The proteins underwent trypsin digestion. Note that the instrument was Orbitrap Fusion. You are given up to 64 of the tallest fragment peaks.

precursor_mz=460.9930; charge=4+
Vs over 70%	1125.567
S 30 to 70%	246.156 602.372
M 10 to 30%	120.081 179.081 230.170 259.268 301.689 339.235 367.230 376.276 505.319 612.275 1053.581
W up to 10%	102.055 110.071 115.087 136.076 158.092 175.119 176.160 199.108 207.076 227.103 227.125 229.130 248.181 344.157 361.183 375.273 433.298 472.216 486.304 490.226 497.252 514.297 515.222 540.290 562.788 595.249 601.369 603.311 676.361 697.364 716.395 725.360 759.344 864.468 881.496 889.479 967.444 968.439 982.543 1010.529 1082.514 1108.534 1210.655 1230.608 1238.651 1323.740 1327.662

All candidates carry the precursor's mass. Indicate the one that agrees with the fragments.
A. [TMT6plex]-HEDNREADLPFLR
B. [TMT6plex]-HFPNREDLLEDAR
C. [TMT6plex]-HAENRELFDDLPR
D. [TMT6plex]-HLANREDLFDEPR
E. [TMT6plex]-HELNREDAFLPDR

B
Series b and y, matched ions: 3 for A, 14 for B, 3 for C, 2 for D and 2 for E.

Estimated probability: 0.99
What each peak is: immonium E = 102.055 | immonium H = 110.071 | immonium F = 120.081 | y1-NH3+ = 158.092 | y1+ = 175.119 | y2-NH3+ = 229.130 | whole tag = 230.170 | y2+ = 246.156 | a1+ = 339.235 | y3-NH3+ = 344.157 | y3+ = 361.183 | b1+ = 367.230 | y4-H2O+ = 472.216 | a2+ = 486.304 | y4+ = 490.226 | b2+ = 514.297 | int. NRED = 515.222 | y5+ = 603.311 | int. PNRED = 612.275 | y6+ = 716.395 | int. PNREDL = 725.360 | b5-NH3+ = 864.468 | b5+ = 881.496 | a6+ = 982.543 | b6+ = 1010.529 | b7-NH3+ = 1108.534 | b7+ = 1125.567 | a8+ = 1210.655 | y10+ = 1230.608 | b8+ = 1238.651 | y11+ = 1327.662